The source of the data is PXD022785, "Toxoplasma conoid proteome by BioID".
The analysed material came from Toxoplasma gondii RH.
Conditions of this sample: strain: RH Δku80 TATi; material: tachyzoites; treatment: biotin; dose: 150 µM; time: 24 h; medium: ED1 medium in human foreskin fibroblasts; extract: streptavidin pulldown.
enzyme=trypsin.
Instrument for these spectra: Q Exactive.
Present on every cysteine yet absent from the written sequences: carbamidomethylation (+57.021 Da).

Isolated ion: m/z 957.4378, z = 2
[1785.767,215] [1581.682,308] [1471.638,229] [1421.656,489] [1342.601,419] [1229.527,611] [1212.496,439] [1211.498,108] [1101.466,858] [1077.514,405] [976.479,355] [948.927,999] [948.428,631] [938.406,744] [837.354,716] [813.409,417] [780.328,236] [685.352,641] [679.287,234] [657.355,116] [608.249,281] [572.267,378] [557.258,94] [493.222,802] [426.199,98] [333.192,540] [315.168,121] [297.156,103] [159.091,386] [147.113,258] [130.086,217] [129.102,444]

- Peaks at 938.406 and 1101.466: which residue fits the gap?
  Taking the difference yields 163.060, in agreement with tyrosine (Y), residue mass 163.063.

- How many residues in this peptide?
  A total of 16 residues.

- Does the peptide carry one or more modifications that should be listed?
  The answer is no.

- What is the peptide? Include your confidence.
  * KGEQEIQYTGTADCWK (99%)

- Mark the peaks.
  129.102 is y1-H2O+; 130.086 is y1-NH3+; 147.113 is y1+; 159.091 is Imm-W; 297.156 is b3-H2O+; 315.168 is b3+; 333.192 is y2+; 426.199 is b4-NH3+; 493.222 is y3+; 572.267 is b5+; 608.249 is y4+; 657.355 is a6+; 679.287 is y5+; 685.352 is b6+; 780.328 is y6+; 813.409 is b7+; 837.354 is y7+; 938.406 is y8+; 948.428 is parent-H2O++; 948.927 is parent-NH3++; 976.479 is b8+; 1077.514 is b9+; 1101.466 is y9+; 1211.498 is y10-H2O+; 1212.496 is y10-NH3+; 1229.527 is y10+; 1342.601 is y11+; 1421.656 is b13+; 1471.638 is y12+; 1581.682 is b14+; 1785.767 is y15+

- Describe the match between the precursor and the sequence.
  The theoretical m/z is 957.4385, which gives an error of -0.8 ppm.